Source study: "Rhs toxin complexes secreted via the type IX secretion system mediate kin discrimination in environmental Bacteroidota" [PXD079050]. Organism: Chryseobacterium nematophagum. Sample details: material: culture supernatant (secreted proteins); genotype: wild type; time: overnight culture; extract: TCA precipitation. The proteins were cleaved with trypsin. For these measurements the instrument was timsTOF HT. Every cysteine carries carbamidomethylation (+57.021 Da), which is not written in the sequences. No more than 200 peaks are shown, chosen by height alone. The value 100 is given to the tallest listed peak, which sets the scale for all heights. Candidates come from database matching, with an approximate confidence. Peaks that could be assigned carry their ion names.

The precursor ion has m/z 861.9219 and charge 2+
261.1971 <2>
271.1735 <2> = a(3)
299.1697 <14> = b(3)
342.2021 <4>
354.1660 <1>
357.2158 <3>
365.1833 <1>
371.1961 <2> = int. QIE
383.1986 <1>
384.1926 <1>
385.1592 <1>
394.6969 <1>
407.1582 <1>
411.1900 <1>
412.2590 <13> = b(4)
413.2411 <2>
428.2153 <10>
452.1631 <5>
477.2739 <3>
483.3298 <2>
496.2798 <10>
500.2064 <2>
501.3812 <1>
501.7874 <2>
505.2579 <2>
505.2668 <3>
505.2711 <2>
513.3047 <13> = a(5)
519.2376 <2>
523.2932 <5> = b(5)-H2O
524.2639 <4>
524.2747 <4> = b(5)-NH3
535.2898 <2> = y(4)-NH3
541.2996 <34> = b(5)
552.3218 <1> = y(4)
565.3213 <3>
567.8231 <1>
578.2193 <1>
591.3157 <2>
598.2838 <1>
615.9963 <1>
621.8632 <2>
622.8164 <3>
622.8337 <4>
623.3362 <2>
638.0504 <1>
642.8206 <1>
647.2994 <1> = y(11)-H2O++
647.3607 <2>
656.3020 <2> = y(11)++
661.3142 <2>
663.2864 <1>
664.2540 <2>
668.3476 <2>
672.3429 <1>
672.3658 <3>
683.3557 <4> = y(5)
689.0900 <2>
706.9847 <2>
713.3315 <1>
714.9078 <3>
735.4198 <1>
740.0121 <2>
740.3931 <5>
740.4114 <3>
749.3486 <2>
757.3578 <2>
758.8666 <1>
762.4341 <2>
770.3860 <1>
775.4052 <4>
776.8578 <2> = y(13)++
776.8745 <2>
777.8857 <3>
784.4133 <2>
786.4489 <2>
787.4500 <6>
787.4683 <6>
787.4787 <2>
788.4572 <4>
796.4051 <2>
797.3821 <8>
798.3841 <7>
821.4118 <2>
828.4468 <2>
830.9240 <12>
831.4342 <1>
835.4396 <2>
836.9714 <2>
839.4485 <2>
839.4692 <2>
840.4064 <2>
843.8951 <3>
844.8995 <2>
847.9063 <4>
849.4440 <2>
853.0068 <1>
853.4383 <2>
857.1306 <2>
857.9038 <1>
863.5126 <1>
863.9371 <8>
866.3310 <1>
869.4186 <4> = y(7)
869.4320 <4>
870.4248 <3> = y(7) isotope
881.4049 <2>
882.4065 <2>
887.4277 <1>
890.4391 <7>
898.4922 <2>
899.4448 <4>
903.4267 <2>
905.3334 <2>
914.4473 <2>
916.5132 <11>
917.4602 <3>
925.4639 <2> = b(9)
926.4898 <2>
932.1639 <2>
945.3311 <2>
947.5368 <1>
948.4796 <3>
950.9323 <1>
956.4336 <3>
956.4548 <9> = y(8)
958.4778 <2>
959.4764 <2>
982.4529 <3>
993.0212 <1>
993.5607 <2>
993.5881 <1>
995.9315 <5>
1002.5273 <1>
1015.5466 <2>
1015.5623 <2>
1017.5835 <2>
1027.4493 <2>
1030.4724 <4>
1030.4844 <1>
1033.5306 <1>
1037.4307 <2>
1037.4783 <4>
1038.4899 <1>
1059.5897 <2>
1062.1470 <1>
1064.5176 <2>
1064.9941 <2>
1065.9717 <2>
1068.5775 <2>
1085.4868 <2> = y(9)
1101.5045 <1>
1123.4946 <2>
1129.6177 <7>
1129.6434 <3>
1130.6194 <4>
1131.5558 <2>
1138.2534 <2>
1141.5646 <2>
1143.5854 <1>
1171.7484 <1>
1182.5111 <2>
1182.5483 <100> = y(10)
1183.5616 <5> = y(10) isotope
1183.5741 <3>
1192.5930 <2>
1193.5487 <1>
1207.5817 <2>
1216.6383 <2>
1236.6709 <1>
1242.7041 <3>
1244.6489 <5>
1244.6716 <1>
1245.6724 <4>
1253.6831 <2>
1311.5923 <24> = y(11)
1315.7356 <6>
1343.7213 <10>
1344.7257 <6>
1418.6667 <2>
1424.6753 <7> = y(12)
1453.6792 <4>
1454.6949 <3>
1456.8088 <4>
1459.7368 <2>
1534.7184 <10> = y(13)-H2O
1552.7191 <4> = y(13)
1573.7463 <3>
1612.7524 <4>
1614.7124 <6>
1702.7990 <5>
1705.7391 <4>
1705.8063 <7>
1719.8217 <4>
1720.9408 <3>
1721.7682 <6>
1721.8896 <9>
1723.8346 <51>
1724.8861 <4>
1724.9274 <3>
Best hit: GLQIEPESADMYLTR
Confidence: confident, 99%
Modified residues: none; Molecular formula: C74H119N19O26S; Calculated mass: 1721.8294 Da; Error: -0.1 ppm; Intensity explained: 34%; Backbone bonds with an ion: 10 of 14; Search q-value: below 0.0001; Precursor neutral mass: 1721.829 Da; Order not shown by the fragments: G1-L2, Y12-R15
Likely interfering peptide: LDIYPTKVEGQVINVEGNDKILK [z=3] - 342.2021 b(3), 505.2668 b(4), 787.4683 y(7), 916.5132 y(8), 1129.6177 y(10), 1242.7041 y(11), 1244.6489 b(11), 1343.7213 b(12), 1456.8088 b(13)